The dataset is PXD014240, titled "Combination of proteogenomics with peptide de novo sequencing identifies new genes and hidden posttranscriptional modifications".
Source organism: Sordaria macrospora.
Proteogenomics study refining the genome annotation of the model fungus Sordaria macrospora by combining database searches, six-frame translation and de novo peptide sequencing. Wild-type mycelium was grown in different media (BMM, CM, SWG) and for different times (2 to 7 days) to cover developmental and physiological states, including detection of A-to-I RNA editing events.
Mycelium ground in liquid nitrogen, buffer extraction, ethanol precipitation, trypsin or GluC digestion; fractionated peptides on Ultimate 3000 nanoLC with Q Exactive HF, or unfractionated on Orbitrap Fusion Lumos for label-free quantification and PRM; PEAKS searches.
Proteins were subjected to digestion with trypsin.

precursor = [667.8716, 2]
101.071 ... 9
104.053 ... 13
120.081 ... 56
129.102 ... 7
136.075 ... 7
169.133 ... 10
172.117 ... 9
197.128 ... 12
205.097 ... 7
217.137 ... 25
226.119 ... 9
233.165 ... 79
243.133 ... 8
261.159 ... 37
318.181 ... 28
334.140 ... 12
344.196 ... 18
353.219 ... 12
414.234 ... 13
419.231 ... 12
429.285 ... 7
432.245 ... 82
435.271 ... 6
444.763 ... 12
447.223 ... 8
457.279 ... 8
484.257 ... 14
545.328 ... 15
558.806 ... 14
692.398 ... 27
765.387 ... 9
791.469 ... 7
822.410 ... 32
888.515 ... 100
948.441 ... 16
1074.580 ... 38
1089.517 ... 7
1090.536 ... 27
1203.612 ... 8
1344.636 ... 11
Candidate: LFGEPVFLPTSK
Confidence in the match: secure, 99%
Chemical formula: C65H99N13O17; Monoisotopic mass: 1333.7282 Da; Precursor error: +0.3 ppm; Precursor neutral mass: 1333.729 Da; Residues whose order the peaks leave open: L1-F2, P9-K12
Peak annotations:
888.515 y(8)
432.245 y(4)
233.165 a(2)
120.081 imm F
1074.580 y(10)
261.159 b(2)
318.181 b(3)
692.398 y(6)
344.196 int. PVF
545.328 y(5)
414.234 y(4)-H2O
334.140 int. FGE
197.128 int. PV
444.763 y(8)++
419.231 a(4)
169.133 int. PV-CO
447.223 b(4)
457.279 int. PVFL
791.469 y(7)
129.102 y(1)-H2O
205.097 int. FG